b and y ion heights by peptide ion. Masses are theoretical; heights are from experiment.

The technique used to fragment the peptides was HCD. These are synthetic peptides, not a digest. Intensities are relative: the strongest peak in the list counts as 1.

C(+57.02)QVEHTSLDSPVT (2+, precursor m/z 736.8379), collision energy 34
• 110.071 → 0.169 immonium H
• 120.066 → 0.260 y1+
• 219.134 → 0.208 y2+
• 289.096 → 0.948 b2+
• 316.187 → 0.922 y3+
• 378.161 → 0.078 b6++
• 388.165 → 0.416 b3+
• 403.219 → 0.143 y4+
• 421.677 → 0.247 b7++
• 478.219 → 0.065 b8++
• 517.208 → 0.221 b4+
• 535.732 → 0.649 b9++
• 579.248 → 0.390 b10++
• 627.775 → 0.286 b11++
• 654.266 → 0.559 b5+
• 755.314 → 0.545 b6+
• 842.346 → 0.416 b7+
• 955.430 → 0.338 b8+
• 1070.457 → 0.610 b9+
• 1157.489 → 1.000 b10+

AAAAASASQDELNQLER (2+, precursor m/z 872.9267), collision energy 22
• 143.081 → 0.040 b2+
• 175.119 → 0.230 y1+
• 214.119 → 0.230 b3+
• 285.156 → 0.410 b4+
• 304.162 → 0.270 y2+
• 356.193 → 0.470 b5+
• 417.246 → 0.270 y3+
• 443.225 → 0.260 b6+
• 514.262 → 0.330 b7+
• 545.304 → 0.210 y4+
• 601.294 → 0.120 b8+
• 616.299 → 0.010 y10++
• 651.818 → 0.020 y11++
• 659.347 → 0.430 y5+
• 695.334 → 0.040 y12++
• 729.353 → 0.140 b9+
• 730.852 → 0.170 y13++
• 766.371 → 0.210 y14++
• 772.431 → 0.220 y6+
• 801.890 → 0.190 y15++
• 837.408 → 0.020 y16++
• 844.380 → 0.120 b10+
• 901.474 → 0.210 y7+
• 973.422 → 0.110 b11+
• 1016.501 → 0.470 y8+
• 1086.506 → 0.180 b12+
• 1144.559 → 0.330 y9+
• 1200.549 → 0.100 b13+
• 1231.591 → 1.000 y10+
• 1302.628 → 0.440 y11+
• 1328.608 → 0.130 b14+
• 1389.661 → 0.720 y12+
• 1441.692 → 0.110 b15+
• 1460.698 → 0.280 y13+
• 1531.735 → 0.040 y14+
• 1570.734 → 0.110 b16+

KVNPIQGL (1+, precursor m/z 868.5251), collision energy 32
• 132.102 → 0.070 y1+
• 228.171 → 0.050 b2+
• 317.182 → 0.440 y3+
• 342.214 → 0.480 b3+
• 430.266 → 0.060 y4+
• 439.266 → 0.060 b4+
• 527.319 → 1.000 y5+
• 552.350 → 0.510 b5+
• 641.362 → 0.280 y6+
• 680.409 → 0.430 b6+
• 737.430 → 0.080 b7+

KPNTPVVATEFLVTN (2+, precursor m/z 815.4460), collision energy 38
• 133.061 → 0.700 y1+
• 226.155 → 0.080 b2+
• 234.108 → 1.000 y2+
• 333.177 → 0.070 y3+
• 340.198 → 0.050 b3+
• 368.721 → 0.080 b7++
• 404.240 → 0.110 b8++
• 441.246 → 0.180 b4+
• 446.261 → 0.110 y4+
• 454.764 → 0.110 b9++
• 519.285 → 0.080 b10++
• 538.298 → 0.030 b5+
• 592.819 → 0.050 b11++
• 593.329 → 0.040 y5+
• 637.367 → 0.340 b6+
• 736.435 → 0.450 b7+
• 807.472 → 0.360 b8+
• 908.520 → 0.210 b9+
• 993.525 → 0.040 y9+
• 1037.563 → 0.910 b10+
• 1184.631 → 0.530 b11+
• 1297.715 → 0.170 b12+
• 1396.783 → 0.030 b13+